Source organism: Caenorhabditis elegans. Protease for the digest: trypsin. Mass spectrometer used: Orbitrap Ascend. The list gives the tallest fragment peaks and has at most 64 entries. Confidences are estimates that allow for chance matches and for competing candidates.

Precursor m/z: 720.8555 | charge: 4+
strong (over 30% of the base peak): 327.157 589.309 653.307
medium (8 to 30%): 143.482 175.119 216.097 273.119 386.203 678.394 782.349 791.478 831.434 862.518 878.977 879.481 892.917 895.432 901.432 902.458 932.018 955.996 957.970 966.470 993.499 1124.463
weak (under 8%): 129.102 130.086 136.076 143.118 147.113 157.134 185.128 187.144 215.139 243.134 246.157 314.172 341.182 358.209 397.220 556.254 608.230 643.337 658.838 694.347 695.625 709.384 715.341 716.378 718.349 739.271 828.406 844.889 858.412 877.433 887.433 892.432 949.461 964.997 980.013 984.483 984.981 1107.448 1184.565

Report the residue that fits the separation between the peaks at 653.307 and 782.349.
Difference 129.042, in line with glutamate (E) (residue mass 129.043).

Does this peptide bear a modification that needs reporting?
Yes. Mods: oxidation on M24.

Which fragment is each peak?
y1+ +R 175.119, y2+ +A 246.157, y4+ +M(ox)Y 556.254, y5+ +P 653.307, y5++ 327.157, y6+ +E 782.349, y7+ +L 895.432, y8+ +A 966.470, y16++ 878.977, b2+ +TN 216.097, b3+ +G 273.119, b4+ +I 386.203, b11+ 1124.463, b17++ 844.889, b18++ +L 901.432, b19++ +I 957.970, b20++ +A 993.499, y5-CH4SO+ 589.309, y6-CH4SO+ 718.349, y7-CH4SO+ 831.434, b11-NH3+ 1107.448, b18-H2O++ 892.432, b18-NH3++ 892.917, b20-H2O++ 984.483, b20-NH3++ 984.981, a4+ 358.209, int. AL-CO 157.134, int. AL 185.128, int. LE-CO 215.139, int. LE 243.134, int. ALE 314.172, int. PGNK 397.220, Y immonium 136.076, y16++ 13C 879.481

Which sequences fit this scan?
TNGIMTGGYNDPGNKPALIALEPM(ox)YAR, probability 0.99

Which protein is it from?
Mitotic chromosome and X-chromosome-associated protein mix-1 (mix-1, Q09591), residues 673 to 699.

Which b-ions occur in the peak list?
b2, b3, b4, b11, b17, b18, b19 and b20.